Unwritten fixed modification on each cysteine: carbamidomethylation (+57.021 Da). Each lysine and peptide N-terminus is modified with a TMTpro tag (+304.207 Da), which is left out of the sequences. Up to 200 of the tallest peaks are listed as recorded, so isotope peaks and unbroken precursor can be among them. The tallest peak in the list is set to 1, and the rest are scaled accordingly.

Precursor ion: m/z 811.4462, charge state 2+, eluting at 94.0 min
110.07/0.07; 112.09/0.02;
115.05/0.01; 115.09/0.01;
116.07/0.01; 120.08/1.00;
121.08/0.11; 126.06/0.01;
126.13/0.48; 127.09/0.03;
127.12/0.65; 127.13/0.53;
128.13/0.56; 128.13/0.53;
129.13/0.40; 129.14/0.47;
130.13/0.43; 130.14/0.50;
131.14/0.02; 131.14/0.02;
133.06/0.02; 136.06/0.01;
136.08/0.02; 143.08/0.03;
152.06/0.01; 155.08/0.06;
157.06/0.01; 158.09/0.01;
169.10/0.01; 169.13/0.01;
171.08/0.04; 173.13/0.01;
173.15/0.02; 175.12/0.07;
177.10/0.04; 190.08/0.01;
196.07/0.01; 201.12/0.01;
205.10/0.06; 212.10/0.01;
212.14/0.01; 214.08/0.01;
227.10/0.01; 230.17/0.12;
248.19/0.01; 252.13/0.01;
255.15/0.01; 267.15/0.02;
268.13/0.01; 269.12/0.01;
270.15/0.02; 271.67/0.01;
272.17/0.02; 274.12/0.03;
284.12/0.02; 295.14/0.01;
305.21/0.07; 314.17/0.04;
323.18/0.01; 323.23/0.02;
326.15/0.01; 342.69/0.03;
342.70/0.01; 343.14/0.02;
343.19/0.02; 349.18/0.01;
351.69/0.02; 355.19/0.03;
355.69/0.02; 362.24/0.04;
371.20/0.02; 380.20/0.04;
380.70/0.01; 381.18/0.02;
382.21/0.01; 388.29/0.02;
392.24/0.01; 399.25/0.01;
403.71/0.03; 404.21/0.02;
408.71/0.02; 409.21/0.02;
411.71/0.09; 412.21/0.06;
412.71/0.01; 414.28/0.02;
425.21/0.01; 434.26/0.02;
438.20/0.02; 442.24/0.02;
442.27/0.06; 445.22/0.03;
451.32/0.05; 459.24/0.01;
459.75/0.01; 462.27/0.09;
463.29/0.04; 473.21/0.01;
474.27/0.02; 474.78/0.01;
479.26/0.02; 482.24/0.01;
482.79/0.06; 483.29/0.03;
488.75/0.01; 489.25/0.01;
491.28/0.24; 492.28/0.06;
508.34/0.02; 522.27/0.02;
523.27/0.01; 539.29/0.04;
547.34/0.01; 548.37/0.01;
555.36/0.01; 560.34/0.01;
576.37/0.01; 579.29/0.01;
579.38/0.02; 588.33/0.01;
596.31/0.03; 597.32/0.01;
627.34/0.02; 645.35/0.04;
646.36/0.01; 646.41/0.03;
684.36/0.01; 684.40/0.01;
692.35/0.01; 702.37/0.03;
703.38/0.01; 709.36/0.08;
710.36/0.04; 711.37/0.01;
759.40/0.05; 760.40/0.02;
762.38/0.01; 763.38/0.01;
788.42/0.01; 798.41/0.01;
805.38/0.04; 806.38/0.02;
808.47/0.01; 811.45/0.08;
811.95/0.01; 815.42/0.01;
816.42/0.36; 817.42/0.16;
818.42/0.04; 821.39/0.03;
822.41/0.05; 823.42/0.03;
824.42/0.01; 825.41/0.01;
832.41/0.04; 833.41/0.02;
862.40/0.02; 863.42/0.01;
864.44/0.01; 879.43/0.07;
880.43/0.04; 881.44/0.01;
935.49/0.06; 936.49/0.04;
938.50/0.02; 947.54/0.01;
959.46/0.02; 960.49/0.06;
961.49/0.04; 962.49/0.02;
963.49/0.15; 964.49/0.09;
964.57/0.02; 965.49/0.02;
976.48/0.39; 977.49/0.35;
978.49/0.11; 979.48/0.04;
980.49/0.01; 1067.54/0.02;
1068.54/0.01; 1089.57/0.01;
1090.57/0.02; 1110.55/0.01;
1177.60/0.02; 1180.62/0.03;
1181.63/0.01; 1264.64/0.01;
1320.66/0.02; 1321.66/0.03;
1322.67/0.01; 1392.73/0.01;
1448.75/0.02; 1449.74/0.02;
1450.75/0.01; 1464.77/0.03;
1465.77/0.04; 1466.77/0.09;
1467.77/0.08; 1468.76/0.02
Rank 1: HIEIFTDLSSR
Estimated probability: 99%
PTMs: only the fixed ones | Elemental formula: C66[13C]7H117N17[15N]2O22 | Mass error: -1.1 ppm | Cleavages seen: 7 of 10 | From protein: X-ray repair cross-complementing protein 5 (XRCC5, P13010) | Residues: 131-141 | Organism: Homo sapiens | Order not shown by the fragments: F5-D7
Assigned peaks: imm(H) = 110.07 | imm(R-NH3) = 112.09 | imm(F) = 120.08 | imm(F) isotope = 121.08 | reporter ion = 126.13 | reporter ion = 127.12 | reporter ion = 127.13 | reporter ion = 128.13 | reporter ion = 128.13 | reporter ion = 129.13 | reporter ion = 129.14 | reporter ion = 130.13 | reporter ion = 130.14 | reporter ion = 131.14 | reporter ion = 131.14 | y1-NH3 = 158.09 | y1 = 175.12 | tag ion = 305.21 | y3 = 349.18 | a1 = 414.28 | b1 = 442.27 | y4 = 462.27 | b2 = 555.36 | b3 = 684.40 | p++ = 811.45 | p++ isotope = 811.95 | y7 = 825.41 | y8 = 938.50 | y9 = 1067.54 | y9 isotope = 1068.54 | y10 = 1180.62 | y10 isotope = 1181.63

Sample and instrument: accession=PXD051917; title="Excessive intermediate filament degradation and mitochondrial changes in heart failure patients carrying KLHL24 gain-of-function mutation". The sample comes from Homo sapiens. Proteins were proteolysed with trypsin. Instrument = Orbitrap Exploris 480; fragmentation = HCD.